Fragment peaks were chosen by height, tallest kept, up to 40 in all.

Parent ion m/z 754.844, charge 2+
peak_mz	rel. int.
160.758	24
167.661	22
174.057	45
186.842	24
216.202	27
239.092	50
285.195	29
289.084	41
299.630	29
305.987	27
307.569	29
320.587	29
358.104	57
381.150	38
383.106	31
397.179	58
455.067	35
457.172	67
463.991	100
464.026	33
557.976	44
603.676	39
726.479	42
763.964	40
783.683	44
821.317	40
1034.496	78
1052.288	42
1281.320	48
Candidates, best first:
1. (+42.01)-MDSVSGYAAGAGQPR (60%)
Measured neutral mass: 1507.673 Da
Annotated peaks:
b1: 174.057
b2: 289.084
b3-H2O: 358.104
b4-H2O: 457.172
y11: 1034.496

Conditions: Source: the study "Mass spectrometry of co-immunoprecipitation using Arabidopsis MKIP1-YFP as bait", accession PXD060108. Organism of origin: Arabidopsis thaliana. Sample conditions: strain: Col-0; extract: anti-YFP co-immunoprecipitate. The digesting enzyme was trypsin. Mass spectrometer: Q Exactive. Multiply charged fragments may be listed at their singly charged m/z, since the data were charge-deconvoluted.